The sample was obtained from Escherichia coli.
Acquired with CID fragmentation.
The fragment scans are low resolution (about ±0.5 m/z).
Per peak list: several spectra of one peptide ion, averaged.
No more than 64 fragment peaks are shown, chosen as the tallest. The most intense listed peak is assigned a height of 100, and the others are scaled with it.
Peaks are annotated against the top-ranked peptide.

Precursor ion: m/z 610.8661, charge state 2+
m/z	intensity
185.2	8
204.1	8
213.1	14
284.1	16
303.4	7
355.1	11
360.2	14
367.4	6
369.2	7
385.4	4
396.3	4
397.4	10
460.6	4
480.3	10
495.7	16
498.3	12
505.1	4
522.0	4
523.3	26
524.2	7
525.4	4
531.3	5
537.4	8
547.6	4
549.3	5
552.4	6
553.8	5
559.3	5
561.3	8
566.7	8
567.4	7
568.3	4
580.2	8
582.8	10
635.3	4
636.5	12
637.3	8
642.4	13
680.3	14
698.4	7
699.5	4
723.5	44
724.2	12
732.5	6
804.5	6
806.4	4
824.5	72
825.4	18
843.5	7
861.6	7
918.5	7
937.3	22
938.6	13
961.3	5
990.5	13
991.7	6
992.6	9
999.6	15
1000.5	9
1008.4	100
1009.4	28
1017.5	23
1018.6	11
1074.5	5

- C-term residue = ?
  K, lysine.

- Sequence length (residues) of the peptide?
  The peptide has 12 residues.

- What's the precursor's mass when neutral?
  1219.718 Da, the result of (m/z minus 1.00728) times 2.

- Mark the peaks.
  185.2,a2+
204.1,y2+
213.1,b2+
284.1,b3+
360.2,y4+
369.2,a4+
397.4,b4+
480.3,b5-H2O+
498.3,b5+
523.3,y5+
524.2,y5+ M+1
561.3,y11++
567.4,b6-H2O+
568.3,b6-H2O+ M+1
636.5,y6+
680.3,b7-H2O+
698.4,b7+
699.5,b7+ M+1
723.5,y7+
806.4,y8-H2O+
824.5,y8+
825.4,y8+ M+1
843.5,b8-H2O+
861.6,b8+
918.5,b9+
937.3,y9+
990.5,y10-H2O+
999.6,b10-H2O+
1000.5,b10-H2O+ M+1
1008.4,y10+
1009.4,y10+ M+1
1017.5,b10+
1018.6,b10+ M+1
1074.5,b11+

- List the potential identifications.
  {"VIALTSIYGVGK": "confident, 99%"}

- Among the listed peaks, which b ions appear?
  b2, b3, b4, b5, b7, b8, b9, b10 and b11.

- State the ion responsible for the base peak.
  Ion y10+ is the peak at m/z 1008.4: the last 10 residues (ALTSIYGVGK), charge 1+.

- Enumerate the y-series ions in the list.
  y2, y4, y5, y6, y7, y8, y9, y10 and y11.

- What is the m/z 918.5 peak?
  The peak at m/z 918.5 is b9+: the first 9 residues (VIALTSIYG), charge 1+.